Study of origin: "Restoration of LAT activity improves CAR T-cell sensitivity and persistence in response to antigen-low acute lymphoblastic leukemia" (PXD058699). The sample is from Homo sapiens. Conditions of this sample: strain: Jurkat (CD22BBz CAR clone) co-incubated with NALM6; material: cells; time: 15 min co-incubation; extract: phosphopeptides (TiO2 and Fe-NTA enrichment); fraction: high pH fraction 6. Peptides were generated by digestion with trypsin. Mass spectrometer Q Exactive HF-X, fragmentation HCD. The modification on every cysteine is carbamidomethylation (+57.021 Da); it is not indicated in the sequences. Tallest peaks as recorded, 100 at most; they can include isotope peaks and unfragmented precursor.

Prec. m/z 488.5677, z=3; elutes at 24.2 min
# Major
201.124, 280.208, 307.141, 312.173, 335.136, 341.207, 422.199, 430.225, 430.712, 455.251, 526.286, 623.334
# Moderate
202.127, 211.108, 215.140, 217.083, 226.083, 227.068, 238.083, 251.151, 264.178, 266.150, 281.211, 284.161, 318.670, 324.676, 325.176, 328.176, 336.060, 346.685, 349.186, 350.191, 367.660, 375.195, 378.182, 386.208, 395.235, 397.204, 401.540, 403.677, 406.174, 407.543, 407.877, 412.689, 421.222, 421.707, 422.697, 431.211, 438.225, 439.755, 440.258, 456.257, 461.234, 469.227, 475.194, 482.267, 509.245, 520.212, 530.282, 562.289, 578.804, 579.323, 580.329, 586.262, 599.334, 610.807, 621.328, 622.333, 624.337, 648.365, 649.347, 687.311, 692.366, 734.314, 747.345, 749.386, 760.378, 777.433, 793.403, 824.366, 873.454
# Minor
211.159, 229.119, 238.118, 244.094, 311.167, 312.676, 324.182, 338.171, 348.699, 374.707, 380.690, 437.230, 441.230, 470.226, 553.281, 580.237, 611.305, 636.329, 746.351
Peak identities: [(226.083, "b2-H2O"), (227.068, "b2-NH3"), (244.094, "b2"), (264.178, "y2-CH4SO"), (328.176, "y2"), (380.690, "b7-NH3++"), (407.543, "y10+++"), (407.877, "y10+++ 13C"), (412.689, "y6++"), (437.230, "y7-CH4SO++"), (469.227, "y7++"), (553.281, "y9-H2O++"), (586.262, "y4"), (610.807, "y10++"), (611.305, "y10++ 13C"), (687.311, "y5"), (824.366, "y6"), (873.454, "y7-CH4SO")]
Peptide call: QDPSVLHTEEM(ox)R(+6), probability 75%